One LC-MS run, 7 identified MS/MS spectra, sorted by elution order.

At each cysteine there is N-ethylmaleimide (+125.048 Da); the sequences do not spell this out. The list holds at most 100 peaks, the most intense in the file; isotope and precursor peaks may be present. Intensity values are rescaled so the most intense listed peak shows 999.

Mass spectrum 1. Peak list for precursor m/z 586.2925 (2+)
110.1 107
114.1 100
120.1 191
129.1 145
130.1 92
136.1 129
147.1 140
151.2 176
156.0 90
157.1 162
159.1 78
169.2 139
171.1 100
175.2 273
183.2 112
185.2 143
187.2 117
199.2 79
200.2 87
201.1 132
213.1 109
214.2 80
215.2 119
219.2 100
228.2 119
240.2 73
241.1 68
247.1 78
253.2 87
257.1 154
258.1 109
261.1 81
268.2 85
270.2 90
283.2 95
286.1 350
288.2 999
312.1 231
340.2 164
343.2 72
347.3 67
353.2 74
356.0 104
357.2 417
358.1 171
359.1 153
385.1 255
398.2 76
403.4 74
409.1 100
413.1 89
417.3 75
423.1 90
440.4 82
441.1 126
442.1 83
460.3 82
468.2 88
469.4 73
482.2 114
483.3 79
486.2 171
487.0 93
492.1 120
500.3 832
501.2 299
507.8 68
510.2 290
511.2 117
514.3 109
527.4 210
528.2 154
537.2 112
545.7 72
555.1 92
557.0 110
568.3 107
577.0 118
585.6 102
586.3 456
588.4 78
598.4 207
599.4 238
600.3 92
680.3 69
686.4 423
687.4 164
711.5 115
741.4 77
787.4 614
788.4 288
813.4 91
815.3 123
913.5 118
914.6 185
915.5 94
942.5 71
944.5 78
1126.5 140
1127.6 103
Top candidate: CGVTSVPDIR, probability 0.99
Chemical formula: C49H82N14O17S
Bond coverage: 8 of 9
Residues the ladder does not order: C1-G2
Explained peaks:
157.1 y1-H2O
175.2 y1
201.1 a1
270.2 y2-H2O
286.1 b2
288.2 y2
357.2 a3
385.1 b3
403.4 y3
468.2 b4-H2O
486.2 b4
500.3 y4
501.2 y4 13C
599.4 y5
600.3 y5 13C
686.4 y6
687.4 y6 13C
741.4 a7
787.4 y7
788.4 y7 13C

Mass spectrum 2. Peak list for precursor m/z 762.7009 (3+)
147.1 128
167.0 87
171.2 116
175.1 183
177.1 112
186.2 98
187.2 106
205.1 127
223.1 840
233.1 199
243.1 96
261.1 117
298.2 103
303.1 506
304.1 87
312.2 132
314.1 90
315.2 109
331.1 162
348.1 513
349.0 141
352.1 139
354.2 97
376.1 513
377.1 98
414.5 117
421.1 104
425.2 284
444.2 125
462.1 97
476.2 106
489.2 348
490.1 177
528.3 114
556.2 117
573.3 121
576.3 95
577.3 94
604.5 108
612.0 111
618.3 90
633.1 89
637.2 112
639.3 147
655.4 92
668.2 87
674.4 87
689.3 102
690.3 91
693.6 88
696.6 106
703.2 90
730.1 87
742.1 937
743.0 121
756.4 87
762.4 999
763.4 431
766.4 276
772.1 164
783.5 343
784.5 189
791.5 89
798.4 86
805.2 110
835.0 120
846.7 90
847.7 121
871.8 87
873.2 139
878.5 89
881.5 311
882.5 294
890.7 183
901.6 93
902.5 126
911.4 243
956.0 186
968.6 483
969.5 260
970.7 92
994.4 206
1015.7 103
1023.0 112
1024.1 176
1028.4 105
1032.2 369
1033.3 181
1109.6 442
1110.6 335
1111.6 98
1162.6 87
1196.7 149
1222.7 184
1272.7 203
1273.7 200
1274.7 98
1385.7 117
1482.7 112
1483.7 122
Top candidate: CFLEADPYIDIDQNVLHR, probability 0.99
Chemical formula: C102H152N26O32S
Bond coverage: 14 of 17
Residues the ladder does not order: C1-F2, Q13-V15
Explained peaks:
175.1 y1
312.2 y2
348.1 a2
376.1 b2
377.1 b2 13C
425.2 y3
489.2 b3
612.0 y10++
618.3 b4
689.3 b5
693.6 y11++
703.2 b11++
742.1 y12++
766.4 y6
835.0 y14++
881.5 y7
956.0 y16++
994.4 y8
1109.6 y9
1110.6 y9 13C
1222.7 y10
1385.7 y11
1482.7 y12
1483.7 y12 13C

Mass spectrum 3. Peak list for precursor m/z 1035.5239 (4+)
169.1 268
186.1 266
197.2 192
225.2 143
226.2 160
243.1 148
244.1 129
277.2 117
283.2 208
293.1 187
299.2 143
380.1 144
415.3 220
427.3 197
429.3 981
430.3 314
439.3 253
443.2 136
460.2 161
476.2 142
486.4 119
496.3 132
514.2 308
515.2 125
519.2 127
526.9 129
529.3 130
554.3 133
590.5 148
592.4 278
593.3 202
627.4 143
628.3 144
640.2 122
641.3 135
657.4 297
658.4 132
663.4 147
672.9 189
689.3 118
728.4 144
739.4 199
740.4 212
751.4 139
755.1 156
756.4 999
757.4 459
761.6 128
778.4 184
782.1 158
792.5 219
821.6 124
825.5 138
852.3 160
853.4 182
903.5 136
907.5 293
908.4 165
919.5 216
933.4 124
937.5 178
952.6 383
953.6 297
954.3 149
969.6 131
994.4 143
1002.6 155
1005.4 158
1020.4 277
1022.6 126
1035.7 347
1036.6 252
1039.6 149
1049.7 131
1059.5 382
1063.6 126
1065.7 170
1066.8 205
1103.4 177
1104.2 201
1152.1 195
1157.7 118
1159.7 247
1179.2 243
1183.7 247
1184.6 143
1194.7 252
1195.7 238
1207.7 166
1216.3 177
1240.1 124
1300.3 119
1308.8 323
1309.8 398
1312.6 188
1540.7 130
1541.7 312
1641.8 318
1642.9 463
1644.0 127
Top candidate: KNPFGLVPVLENSQGQLIYESAITCEYLDEAYPGKK, probability 0.99
Chemical formula: C188H288N44O59S
Bond coverage: 20 of 35
Residues the ladder does not order: K1-N2, P3-L6, N12-Q16, I18-Y19, E20-S21, A22-I23, Y27-L28, P33-K36
Explained peaks:
225.2 b2-H2O
226.2 b2-NH3
243.1 b2
427.3 b8++
429.3 y4
430.3 y4 13C
592.4 y5
657.4 b6
658.4 b6 13C
663.4 y6
739.4 b7-NH3
756.4 b7
757.4 b7 13C
792.5 y7
821.6 y13++
853.4 b8
907.5 y8
908.4 y8 13C
952.6 b9
953.6 b9 13C
1049.7 b19++
1065.7 b10
1157.7 b21++
1159.7 y19++
1183.7 y10
1184.6 y10 13C
1194.7 b11
1195.7 b11 13C
1216.3 y20++
1308.8 y22++ or b12
1312.6 y11
1540.7 y12
1641.8 y13

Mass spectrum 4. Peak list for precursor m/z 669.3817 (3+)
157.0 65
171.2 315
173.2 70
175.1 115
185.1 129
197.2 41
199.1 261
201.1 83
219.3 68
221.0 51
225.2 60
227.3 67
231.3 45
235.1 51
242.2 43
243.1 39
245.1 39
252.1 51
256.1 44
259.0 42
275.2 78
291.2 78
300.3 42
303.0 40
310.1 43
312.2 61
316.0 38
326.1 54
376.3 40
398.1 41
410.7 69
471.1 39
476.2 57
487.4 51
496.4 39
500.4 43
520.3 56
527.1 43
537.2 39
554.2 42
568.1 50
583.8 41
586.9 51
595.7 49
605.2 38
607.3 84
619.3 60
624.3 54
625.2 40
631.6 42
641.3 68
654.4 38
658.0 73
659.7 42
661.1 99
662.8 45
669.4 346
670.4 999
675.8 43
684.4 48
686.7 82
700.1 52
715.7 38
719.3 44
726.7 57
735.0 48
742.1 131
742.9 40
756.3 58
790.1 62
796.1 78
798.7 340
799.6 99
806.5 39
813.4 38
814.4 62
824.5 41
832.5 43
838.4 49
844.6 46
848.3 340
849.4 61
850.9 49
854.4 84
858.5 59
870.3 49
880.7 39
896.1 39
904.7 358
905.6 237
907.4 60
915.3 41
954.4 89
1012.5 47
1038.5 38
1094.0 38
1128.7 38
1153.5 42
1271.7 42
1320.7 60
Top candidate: VVIVLIDALRDDFVFGSK, probability 0.99
Chemical formula: C94H152N22O26
Bond coverage: 7 of 17
Residues the ladder does not order: I6-D12, V14-F15, G16-K18
Explained peaks:
171.2 a2
199.1 b2
291.2 y3
312.2 b3
537.2 y5
684.4 y6
742.1 y13++
798.7 y14++
848.3 y15++
858.5 b15++
904.7 y16++

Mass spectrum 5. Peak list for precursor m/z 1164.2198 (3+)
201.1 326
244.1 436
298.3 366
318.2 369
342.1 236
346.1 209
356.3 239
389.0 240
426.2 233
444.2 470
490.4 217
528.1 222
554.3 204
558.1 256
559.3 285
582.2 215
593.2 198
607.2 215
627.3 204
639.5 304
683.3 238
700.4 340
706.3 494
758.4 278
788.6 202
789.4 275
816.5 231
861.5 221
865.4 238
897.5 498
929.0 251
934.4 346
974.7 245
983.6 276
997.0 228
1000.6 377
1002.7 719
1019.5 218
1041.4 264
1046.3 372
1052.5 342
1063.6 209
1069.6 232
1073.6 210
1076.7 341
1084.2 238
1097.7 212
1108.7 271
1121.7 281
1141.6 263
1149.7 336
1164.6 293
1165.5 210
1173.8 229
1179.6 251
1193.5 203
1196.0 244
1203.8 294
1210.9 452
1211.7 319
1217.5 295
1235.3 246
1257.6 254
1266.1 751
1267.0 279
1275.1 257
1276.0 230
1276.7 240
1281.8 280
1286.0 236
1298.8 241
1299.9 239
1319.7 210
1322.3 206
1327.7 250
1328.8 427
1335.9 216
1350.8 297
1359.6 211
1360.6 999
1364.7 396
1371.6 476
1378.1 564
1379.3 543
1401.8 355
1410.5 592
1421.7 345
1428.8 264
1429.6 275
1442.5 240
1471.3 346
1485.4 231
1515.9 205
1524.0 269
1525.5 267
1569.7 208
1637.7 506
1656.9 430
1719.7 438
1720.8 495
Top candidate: LSDQCTGLQGFLVFHSFGGGTGSGFTSLLM[Oxidation]ER, probability 0.99
Chemical formula: C154H232N40O49S2
Bond coverage: 17 of 31
Residues the ladder does not order: L1-S2, D3-Q4, G7-L8, L12-V13, S16-F17, G20-T21, G22-S23, G24-F25, T26-R32
Explained peaks:
201.1 b2
426.2 b4-H2O
444.2 b4
607.2 y11++
788.6 y22+++
865.4 y7
929.0 y18++
1002.7 y19++
1052.5 y20++ or y9-NH3
1069.6 y9
1097.7 y30+++
1108.7 y21++
1210.9 y23++
1211.7 b23++
1275.1 y24++
1350.8 y26-H2O++
1359.6 y26++
1371.6 y13
1410.5 y27++
1428.8 y14
1429.6 y14 13C
1485.4 y15
1719.7 y17
1720.8 y17 13C

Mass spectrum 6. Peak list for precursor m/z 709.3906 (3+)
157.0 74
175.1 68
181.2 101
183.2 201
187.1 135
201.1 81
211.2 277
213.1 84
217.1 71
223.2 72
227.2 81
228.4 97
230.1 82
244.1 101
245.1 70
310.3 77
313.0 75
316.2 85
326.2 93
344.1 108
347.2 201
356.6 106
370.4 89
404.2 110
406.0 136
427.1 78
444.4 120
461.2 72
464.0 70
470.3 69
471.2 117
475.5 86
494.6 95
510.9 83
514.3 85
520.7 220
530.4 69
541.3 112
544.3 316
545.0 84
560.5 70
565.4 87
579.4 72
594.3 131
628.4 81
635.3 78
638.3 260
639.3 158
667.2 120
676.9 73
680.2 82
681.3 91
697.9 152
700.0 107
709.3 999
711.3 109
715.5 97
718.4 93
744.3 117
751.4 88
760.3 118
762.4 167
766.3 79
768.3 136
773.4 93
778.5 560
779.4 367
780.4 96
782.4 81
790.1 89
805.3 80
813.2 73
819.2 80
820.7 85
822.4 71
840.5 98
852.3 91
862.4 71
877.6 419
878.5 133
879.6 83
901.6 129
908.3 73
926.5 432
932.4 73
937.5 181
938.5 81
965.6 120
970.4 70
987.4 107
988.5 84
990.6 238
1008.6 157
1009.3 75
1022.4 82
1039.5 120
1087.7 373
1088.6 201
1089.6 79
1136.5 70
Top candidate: QLDLLCDIPLVGFINSLK, probability 0.90
Chemical formula: C98H160N22O28S
Bond coverage: 6 of 17
Residues the ladder does not order: Q1-L4, L5-D7, P9-L10, G12-N15, S16-K18
Explained peaks:
347.2 y3
470.3 b4
544.3 y10++
778.5 y7
779.4 y7 13C
877.6 y8
878.5 y8 13C
926.5 b7
990.6 y9 or b17++
1039.5 b8
1087.7 y10
1088.6 y10 13C

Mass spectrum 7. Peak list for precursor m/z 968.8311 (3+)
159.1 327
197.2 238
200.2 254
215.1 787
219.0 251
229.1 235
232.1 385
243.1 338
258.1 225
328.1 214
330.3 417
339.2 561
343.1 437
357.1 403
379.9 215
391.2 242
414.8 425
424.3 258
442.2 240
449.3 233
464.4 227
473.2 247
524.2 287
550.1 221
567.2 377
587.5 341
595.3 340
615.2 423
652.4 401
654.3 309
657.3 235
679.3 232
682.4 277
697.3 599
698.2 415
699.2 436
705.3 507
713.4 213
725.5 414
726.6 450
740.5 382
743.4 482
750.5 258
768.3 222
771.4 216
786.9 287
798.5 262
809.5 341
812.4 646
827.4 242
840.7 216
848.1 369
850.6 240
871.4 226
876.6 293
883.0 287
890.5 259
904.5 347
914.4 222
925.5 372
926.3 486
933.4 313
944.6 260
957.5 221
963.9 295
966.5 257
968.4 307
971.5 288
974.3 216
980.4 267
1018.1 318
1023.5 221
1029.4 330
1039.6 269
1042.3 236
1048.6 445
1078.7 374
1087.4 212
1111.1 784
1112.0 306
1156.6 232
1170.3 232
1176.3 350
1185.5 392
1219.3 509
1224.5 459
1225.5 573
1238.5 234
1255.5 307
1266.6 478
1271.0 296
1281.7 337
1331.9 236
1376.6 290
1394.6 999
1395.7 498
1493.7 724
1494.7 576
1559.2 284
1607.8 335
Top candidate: ELNIDVADVESLLVQCILDNTIHGR, probability 0.99
Chemical formula: C125H206N34O43S
Bond coverage: 12 of 24
Residues the ladder does not order: E1-L2, I4-V6, A7-D8, V9-S11, C16-I17, N20-H23, G24-R25
Explained peaks:
215.1 a2
232.1 y2
243.1 b2
357.1 b3
567.2 b5-H2O
679.3 y6-H2O or y17+++
697.3 y6
812.4 y7
925.5 y8
1018.1 y17++
1111.1 y19++
1185.5 b11
1266.6 y10
1331.9 y23++
1376.6 y11-H2O
1394.6 y11
1395.7 y11 13C
1493.7 y12
1494.7 y12 13C

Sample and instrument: The study covers Homo sapiens and Mus musculus. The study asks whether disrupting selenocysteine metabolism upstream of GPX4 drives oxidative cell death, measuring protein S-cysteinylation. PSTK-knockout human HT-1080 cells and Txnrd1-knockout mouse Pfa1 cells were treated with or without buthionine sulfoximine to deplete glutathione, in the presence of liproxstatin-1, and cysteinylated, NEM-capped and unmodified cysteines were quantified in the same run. In situ TCA precipitation, lysis with NEM thiol blocking, acetone re-precipitation, in-gel trypsin digestion; C18 nanoLC 130-min gradient, Orbitrap Fusion Lumos with FAIMS (-40/-55/-70 V), DDA with HCD and ion-trap MS2. Digestion enzyme: trypsin. Setup: Orbitrap Fusion Lumos, HCD. Low-resolution MS/MS; allow 0.5 m/z on fragment masses.